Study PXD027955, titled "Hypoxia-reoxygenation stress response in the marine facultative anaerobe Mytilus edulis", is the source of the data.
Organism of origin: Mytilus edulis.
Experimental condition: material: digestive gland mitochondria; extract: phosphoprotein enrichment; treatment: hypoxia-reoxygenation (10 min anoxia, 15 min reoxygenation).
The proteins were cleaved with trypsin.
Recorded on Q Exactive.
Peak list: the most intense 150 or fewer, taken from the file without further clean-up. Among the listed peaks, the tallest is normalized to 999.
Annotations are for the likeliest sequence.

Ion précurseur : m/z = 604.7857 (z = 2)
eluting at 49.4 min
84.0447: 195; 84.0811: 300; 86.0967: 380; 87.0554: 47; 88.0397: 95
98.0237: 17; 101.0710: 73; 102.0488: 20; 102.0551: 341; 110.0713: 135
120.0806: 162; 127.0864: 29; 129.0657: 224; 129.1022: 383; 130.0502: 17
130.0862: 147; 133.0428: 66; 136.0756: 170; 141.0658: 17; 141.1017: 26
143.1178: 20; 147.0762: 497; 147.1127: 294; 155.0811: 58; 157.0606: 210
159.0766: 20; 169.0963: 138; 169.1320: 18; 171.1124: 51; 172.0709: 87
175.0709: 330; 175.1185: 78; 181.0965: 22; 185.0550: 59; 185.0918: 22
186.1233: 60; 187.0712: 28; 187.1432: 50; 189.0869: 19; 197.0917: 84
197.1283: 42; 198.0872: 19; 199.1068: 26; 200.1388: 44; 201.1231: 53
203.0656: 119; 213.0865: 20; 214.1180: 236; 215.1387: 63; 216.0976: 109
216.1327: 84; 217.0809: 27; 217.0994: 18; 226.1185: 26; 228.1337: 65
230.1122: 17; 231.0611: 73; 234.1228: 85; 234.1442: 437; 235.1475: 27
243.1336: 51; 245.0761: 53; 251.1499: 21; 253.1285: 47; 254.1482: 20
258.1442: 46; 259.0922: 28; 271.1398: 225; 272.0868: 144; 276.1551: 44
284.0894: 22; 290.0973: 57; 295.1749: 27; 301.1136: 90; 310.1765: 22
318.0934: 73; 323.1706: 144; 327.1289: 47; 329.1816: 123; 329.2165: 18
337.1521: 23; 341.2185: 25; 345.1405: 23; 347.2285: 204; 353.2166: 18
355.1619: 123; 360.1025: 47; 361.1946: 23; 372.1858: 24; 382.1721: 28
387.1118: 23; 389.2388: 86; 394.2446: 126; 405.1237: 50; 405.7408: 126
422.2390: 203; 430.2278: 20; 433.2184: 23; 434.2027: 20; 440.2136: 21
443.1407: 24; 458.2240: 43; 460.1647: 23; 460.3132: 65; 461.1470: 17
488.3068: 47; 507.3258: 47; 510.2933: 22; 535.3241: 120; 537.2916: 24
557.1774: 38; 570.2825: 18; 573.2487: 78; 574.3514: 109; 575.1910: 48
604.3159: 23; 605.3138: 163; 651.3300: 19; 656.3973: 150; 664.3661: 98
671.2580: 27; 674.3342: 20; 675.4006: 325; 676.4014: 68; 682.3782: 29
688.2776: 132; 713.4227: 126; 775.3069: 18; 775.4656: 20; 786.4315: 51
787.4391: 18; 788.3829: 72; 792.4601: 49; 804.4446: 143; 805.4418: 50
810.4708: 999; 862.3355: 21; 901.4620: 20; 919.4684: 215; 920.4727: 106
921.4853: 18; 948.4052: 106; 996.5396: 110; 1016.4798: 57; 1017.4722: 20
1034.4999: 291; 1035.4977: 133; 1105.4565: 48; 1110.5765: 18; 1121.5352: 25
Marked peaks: 84.0447 [imm E-H2O] | 84.0811 [imm K-NH3] | 86.0967 [imm L/I] | 87.0554 [imm N] | 88.0397 [imm D] | 102.0551 [imm E] | 129.1022 [y(1)-H2O] | 130.0862 [y(1)-NH3] | 147.0762 [a(2)] | 147.1127 [y(1)] | 157.0606 [b(2)-H2O] | 175.0709 [b(2)] | 216.1327 [y(2)-H2O] | 234.1442 [y(2)] | 235.1475 [y(2) M+1] | 272.0868 [b(3)-H2O] | 290.0973 [b(3)] | 318.0934 [int. SDD] | 327.1289 [int. ETN-H2O] | 329.1816 [int. TNL] | 329.2165 [y(3)-H2O] | 341.2185 [int. NLI] | 345.1405 [int. ETN] | 347.2285 [y(3)] | 360.1025 [int. DDE] | 387.1118 [b(4)-H2O] | 405.1237 [b(4)] | 458.2240 [int. ETNL] | 460.1647 [int. DETN] | 460.3132 [y(4)] | 461.1470 [int. DDET] | 574.3514 [y(5)] | 675.4006 [y(6)] | 676.4014 [y(6) M+1] | 786.4315 [y(7)-H2O] | 787.4391 [y(7)-H2O M+1] | 804.4446 [y(7)] | 805.4418 [y(7) M+1] | 862.3355 [b(8)] | 901.4620 [y(8)-H2O] | 919.4684 [y(8)] | 920.4727 [y(8) M+1] | 1016.4798 [y(9)-H2O] | 1034.4999 [y(9)] | 1035.4977 [y(9) M+1] | 1121.5352 [y(10)]
Rank 1: SSDDETNLISK [almost certain, 99%]
Mods: none; Chemical formula: C48H81N13O23; Bond coverage: 10 of 10; Measured neutral mass: 1207.557 Da